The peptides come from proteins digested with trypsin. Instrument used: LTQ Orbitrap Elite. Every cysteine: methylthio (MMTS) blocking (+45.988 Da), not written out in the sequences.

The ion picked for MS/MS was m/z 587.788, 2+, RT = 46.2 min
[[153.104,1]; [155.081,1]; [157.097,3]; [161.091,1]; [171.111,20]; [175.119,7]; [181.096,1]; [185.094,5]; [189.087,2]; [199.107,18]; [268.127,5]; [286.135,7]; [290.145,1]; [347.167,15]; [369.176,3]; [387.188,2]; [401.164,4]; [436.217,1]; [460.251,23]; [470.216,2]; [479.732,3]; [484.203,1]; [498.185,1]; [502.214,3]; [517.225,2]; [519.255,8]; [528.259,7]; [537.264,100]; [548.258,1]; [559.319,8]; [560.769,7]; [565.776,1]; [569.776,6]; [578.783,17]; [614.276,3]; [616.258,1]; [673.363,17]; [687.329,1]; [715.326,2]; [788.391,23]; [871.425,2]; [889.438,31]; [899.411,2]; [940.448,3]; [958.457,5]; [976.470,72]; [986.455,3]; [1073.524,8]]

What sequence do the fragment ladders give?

For the precursor at m/z 587.788 in charge state 2+, the neutral mass is 1173.561 Da.

The y series is read from the C-terminus and starts from water plus a proton (19.018):
y1 175.119: +156.101 = R
y2 290.145: +115.026 = D
y3 347.167: +57.022 = G
y4 460.251: +113.084 = L/I
y5 559.319: +99.068 = V
y6 673.363: +114.044 = N
y7 788.391: +115.028 = D
y8 889.438: +101.047 = T
y9 976.470: +87.032 = S
y10 1073.524: +97.054 = P
The whole peptide (MH+) lies 101.04 above the last y ion, matching T

Here is the b series, read from the N-terminus and starting from a proton (1.007):
b2 199.107: +198.100 = maybe P + T; order not shown
b4 387.188: +188.081 = maybe G + M, or S + T; order not shown
b5 502.214: +115.026 = D
b6 616.258: +114.044 = N
b7 715.326: +99.068 = V

This spectrum was matched to TPSTDNVLGDR, which has a computed mass of 1173.563 Da. The masses do not tell L from I, so that choice is not read from the ladders.

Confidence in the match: 0.99
Labelled peaks:
157.097 int(PS-CO)
161.091 int(ST-CO)
171.111 a2
175.119 y1
181.096 b2-H2O
185.094 int(PS)
189.087 int(ST)
199.107 b2
268.127 b3-H2O
290.145 y2
347.167 y3
369.176 b4-H2O
387.188 b4
401.164 int(PSTD)
436.217 y8-H2O++
460.251 y4
479.732 y9-H2O++
484.203 b5-H2O
502.214 b5
528.259 y10-H2O++
537.264 y10++
559.319 y5
578.783 p-H2O++
614.276 int(PSTDNV)
616.258 b6
673.363 y6
687.329 a7
715.326 b7
788.391 y7
871.425 y8-H2O
889.438 y8
958.457 y9-H2O
976.470 y9
1073.524 y10